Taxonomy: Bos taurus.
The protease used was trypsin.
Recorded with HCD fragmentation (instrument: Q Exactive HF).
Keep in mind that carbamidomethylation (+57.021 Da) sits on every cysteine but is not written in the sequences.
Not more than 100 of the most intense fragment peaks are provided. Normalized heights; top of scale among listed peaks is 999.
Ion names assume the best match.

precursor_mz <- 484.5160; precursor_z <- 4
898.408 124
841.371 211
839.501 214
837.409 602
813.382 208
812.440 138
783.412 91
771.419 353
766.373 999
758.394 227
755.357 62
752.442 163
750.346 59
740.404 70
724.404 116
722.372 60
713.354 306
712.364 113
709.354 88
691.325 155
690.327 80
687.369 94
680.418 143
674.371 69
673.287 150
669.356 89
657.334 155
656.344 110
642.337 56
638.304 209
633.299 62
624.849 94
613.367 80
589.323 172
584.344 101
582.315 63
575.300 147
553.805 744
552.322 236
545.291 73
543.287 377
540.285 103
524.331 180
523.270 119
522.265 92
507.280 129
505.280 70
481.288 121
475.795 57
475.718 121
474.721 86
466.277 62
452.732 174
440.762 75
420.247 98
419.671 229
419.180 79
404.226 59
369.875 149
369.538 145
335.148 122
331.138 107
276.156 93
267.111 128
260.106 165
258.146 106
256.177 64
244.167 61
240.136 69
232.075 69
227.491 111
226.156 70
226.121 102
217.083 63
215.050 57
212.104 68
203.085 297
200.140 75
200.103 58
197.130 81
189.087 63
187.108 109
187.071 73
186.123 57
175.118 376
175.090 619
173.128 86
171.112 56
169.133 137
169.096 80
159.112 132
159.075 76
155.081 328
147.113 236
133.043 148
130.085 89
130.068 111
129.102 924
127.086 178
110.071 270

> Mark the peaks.
y1 +R at 175.118, y6 at 724.404, y7^2 +R at 440.762, y8^2 +Q[Deamidated] at 505.280, y9^2 +P at 553.805, y9^3 at 369.538, y10^2 +A at 589.323, y11^2 +A at 624.849, b2 +KP at 226.156, b7 at 687.369, b8 +A at 758.394, b16^2 at 812.440, y9-17^2 at 545.291, b6-18 at 582.315, b7-18 at 669.356, b8-18 at 740.404, H immonium at 110.071, y9^3 iso1 at 369.875

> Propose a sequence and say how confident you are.
1) KPLSSSSAAPQ[Deamidated]RPITTHR, confident

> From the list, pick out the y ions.
y1, y6, y7, y8, y9, y10 and y11.

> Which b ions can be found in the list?
b2, b7, b8 and b16.

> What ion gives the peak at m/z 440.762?
The identity of the m/z 440.762 peak is y7^2: the last 7 residues (RPITTHR), charge 2+.

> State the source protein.
Microtubule-associated protein RP/EB family member 1 (MAPRE1, Q3ZBD9), residues 151 to 168.